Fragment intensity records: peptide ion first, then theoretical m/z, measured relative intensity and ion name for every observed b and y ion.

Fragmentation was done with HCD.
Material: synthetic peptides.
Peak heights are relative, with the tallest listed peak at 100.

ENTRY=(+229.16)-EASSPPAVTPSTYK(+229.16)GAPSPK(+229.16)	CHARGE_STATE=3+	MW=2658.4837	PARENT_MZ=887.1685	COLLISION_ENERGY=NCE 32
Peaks
> mz:359.213 int:29 b1
> mz:430.250 int:14 b2
> mz:473.328 int:43 y2
> mz:517.282 int:29 b3
> mz:604.314 int:86 b4
> mz:657.413 int:57 y4
> mz:785.472 int:29 y6
> mz:795.966 int:86 y11^2
> mz:846.490 int:29 y12^2
> mz:869.457 int:29 b7
> mz:938.017 int:29 b14^2
> mz:966.528 int:14 b15^2
> mz:968.525 int:14 b8
> mz:980.069 int:29 y15^2
> mz:1002.046 int:43 b16^2
> mz:1028.596 int:100 y16^2
> mz:1069.573 int:14 b9

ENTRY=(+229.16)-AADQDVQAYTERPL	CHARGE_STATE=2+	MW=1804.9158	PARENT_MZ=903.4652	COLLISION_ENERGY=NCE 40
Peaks
> mz:229.155 int:42 y2
> mz:301.207 int:55 b1
> mz:372.244 int:33 b2
> mz:385.256 int:26 y3
> mz:487.271 int:80 b3
> mz:615.346 int:20 y5
> mz:730.357 int:100 b5
> mz:778.409 int:6 y6
> mz:789.391 int:4 b12^2
> mz:829.425 int:34 b6
> mz:849.446 int:10 y7
> mz:957.484 int:26 b7
> mz:977.505 int:9 y8
> mz:1028.521 int:16 b8
> mz:1076.573 int:38 y9
> mz:1191.584 int:9 b9
> mz:1319.659 int:22 y11
> mz:1421.675 int:3 b11
> mz:1434.686 int:5 y12
> mz:1505.723 int:3 y13

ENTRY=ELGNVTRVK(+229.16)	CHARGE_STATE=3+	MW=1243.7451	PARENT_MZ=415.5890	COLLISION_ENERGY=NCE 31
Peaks
> mz:243.134 int:3 b2
> mz:316.226 int:6 y3^2
> mz:366.750 int:33 y4^2
> mz:376.276 int:16 y1
> mz:416.284 int:35 y5^2
> mz:473.306 int:12 y6^2
> mz:475.344 int:7 y2
> mz:501.816 int:100 y7^2
> mz:558.359 int:9 y8^2

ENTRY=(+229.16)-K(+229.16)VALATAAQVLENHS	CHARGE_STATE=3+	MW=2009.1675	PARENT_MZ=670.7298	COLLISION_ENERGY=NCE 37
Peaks
> mz:243.109 int:36 y2
> mz:294.218 int:10 b1^2
> mz:343.752 int:14 b2^2
> mz:357.152 int:13 y3
> mz:379.270 int:41 b3^2
> mz:435.812 int:34 b4^2
> mz:471.331 int:36 b5^2
> mz:486.194 int:6 y4
> mz:521.855 int:47 b6^2
> mz:557.373 int:67 b7^2
> mz:587.428 int:6 b1
> mz:592.892 int:75 b8^2
> mz:599.278 int:6 y5
> mz:656.921 int:100 b9^2
> mz:686.497 int:4 b2
> mz:706.456 int:23 b10^2
> mz:757.534 int:5 b3
> mz:762.997 int:3 b11^2
> mz:827.519 int:2 b12^2
> mz:870.618 int:5 b4
> mz:897.442 int:1 y8
> mz:941.655 int:4 b5
> mz:1042.703 int:3 b6
> mz:1113.740 int:4 b7
> mz:1184.777 int:8 b8
> mz:1312.835 int:2 b9

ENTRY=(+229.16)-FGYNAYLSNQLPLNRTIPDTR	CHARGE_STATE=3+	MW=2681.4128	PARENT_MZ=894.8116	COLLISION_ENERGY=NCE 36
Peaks
> mz:175.119 int:11 y1
> mz:276.167 int:100 y2
> mz:377.239 int:4 b1
> mz:434.260 int:4 b2
> mz:488.246 int:3 y4
> mz:591.833 int:1 y10^2
> mz:597.323 int:3 b3
> mz:601.330 int:2 y5
> mz:702.378 int:3 y6
> mz:711.366 int:7 b4
> mz:782.403 int:12 b5
> mz:869.484 int:1 y15^2
> mz:945.467 int:11 b6
> mz:951.016 int:1 y16^2
> mz:986.534 int:2 y17^2
> mz:991.028 int:1 b15^2
> mz:1041.552 int:3 b16^2
> mz:1043.556 int:2 y18^2
> mz:1058.551 int:6 b7
> mz:1098.094 int:5 b17^2
> mz:1145.583 int:3 b8
> mz:1146.621 int:2 b18^2
> mz:1153.598 int:3 y20^2
> mz:1182.659 int:3 y10
> mz:1204.134 int:44 b19^2
> mz:1254.658 int:3 b20^2
> mz:1259.626 int:3 b9
> mz:1387.684 int:4 b10
> mz:1500.768 int:3 b11

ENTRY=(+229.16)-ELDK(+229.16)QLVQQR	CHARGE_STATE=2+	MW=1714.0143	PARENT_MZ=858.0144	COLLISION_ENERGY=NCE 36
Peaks
> mz:175.119 int:35 y1
> mz:303.178 int:7 y2
> mz:359.213 int:23 b1
> mz:431.236 int:15 y3
> mz:472.297 int:7 b2
> mz:530.305 int:14 y4
> mz:536.824 int:11 b5^2
> mz:564.856 int:100 y7^2
> mz:587.324 int:53 b3
> mz:593.366 int:15 b6^2
> mz:622.370 int:4 y8^2
> mz:642.900 int:17 b7^2
> mz:643.389 int:14 y5
> mz:678.912 int:21 y9^2
> mz:706.929 int:23 b8^2
> mz:770.959 int:20 b9^2
> mz:771.447 int:14 y6
> mz:944.582 int:8 b4
> mz:1072.640 int:13 b5
> mz:1128.705 int:59 y7
> mz:1185.724 int:14 b6
> mz:1243.732 int:10 y8
> mz:1284.793 int:14 b7
> mz:1356.816 int:15 y9
> mz:1412.851 int:5 b8
> mz:1540.910 int:17 b9

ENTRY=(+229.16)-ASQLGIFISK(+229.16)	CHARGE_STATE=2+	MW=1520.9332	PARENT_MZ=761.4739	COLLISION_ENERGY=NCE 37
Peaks
> mz:301.207 int:60 b1
> mz:376.276 int:48 y1
> mz:388.239 int:40 b2
> mz:463.308 int:93 y2
> mz:516.298 int:100 b3
> mz:576.392 int:47 y3
> mz:629.382 int:60 b4
> mz:686.403 int:93 b5
> mz:723.460 int:87 y4
> mz:799.488 int:83 b6
> mz:836.544 int:21 y5
> mz:893.566 int:83 y6
> mz:946.556 int:70 b7
> mz:1006.650 int:39 y7
> mz:1059.640 int:39 b8
> mz:1134.708 int:11 y8
> mz:1146.672 int:15 b9
> mz:1221.740 int:28 y9

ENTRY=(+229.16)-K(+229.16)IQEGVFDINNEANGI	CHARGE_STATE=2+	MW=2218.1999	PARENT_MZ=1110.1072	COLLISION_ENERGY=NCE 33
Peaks
> mz:189.123 int:2 y2
> mz:303.166 int:4 y3
> mz:374.203 int:1 y4
> mz:503.246 int:1 y5
> mz:587.428 int:16 b1
> mz:617.289 int:2 y6
> mz:688.403 int:100 b8^2
> mz:700.512 int:10 b2
> mz:731.332 int:2 y7
> mz:744.945 int:26 b9^2
> mz:801.966 int:35 b10^2
> mz:828.571 int:9 b3
> mz:844.416 int:1 y8
> mz:858.988 int:37 b11^2
> mz:923.509 int:59 b12^2
> mz:957.613 int:14 b4
> mz:959.028 int:30 b13^2
> mz:1014.635 int:7 b5
> mz:1016.049 int:18 b14^2
> mz:1044.560 int:10 b15^2
> mz:1113.703 int:16 b6
> mz:1260.772 int:11 b7
> mz:1375.799 int:19 b8
> mz:1488.883 int:7 b9
> mz:1602.926 int:3 b10

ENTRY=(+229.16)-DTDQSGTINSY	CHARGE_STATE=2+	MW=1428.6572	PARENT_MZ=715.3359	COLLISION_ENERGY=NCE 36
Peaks
> mz:182.081 int:24 y1
> mz:269.113 int:23 y2
> mz:345.197 int:8 b1
> mz:383.156 int:4 y3
> mz:446.245 int:11 b2
> mz:561.272 int:98 b3
> mz:689.330 int:59 b4
> mz:776.362 int:40 b5
> mz:833.384 int:55 b6
> mz:934.432 int:100 b7
> mz:1047.516 int:20 b8
> mz:1161.558 int:10 b9

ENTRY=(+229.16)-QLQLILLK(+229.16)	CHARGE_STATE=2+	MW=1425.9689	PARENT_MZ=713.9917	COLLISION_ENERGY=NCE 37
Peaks
> mz:358.229 int:100 b1
> mz:376.276 int:78 y1
> mz:471.313 int:53 b2
> mz:489.360 int:54 y2
> mz:599.371 int:88 b3
> mz:602.444 int:78 y3
> mz:712.456 int:83 b4
> mz:715.528 int:53 y4
> mz:825.540 int:82 b5
> mz:828.612 int:40 y5
> mz:938.624 int:58 b6
> mz:956.671 int:32 y6
> mz:1051.708 int:24 b7
> mz:1069.755 int:40 y7

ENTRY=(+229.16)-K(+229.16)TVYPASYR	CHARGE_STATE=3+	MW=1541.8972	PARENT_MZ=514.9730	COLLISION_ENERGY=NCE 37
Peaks
> mz:175.119 int:62 y1
> mz:294.218 int:12 b1^2
> mz:297.156 int:6 y5^2
> mz:338.182 int:4 y2
> mz:344.742 int:38 b2^2
> mz:394.276 int:75 b3^2
> mz:425.214 int:5 y3
> mz:475.807 int:100 b4^2
> mz:496.251 int:13 y4
> mz:524.334 int:11 b5^2
> mz:559.852 int:52 b6^2
> mz:587.428 int:6 b1
> mz:593.304 int:94 y5
> mz:603.368 int:36 b7^2
> mz:684.900 int:18 b8^2
> mz:688.476 int:9 b2
> mz:756.367 int:47 y6
> mz:787.544 int:10 b3
> mz:855.436 int:23 y7
> mz:950.608 int:16 b4
> mz:956.484 int:38 y8

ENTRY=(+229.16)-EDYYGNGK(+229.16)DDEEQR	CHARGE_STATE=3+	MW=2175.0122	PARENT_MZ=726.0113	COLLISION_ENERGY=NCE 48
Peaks
> mz:175.119 int:56 y1
> mz:303.178 int:61 y2
> mz:359.213 int:26 b1
> mz:432.220 int:15 y3
> mz:474.240 int:100 b2
> mz:561.263 int:35 y4
> mz:637.303 int:27 b3
> mz:676.290 int:21 y5
> mz:791.317 int:4 y6
> mz:800.366 int:8 b4
> mz:808.386 int:3 b10^2
> mz:857.388 int:5 b5
> mz:971.431 int:3 b6
> mz:1028.452 int:3 b7
> mz:1376.660 int:1 y10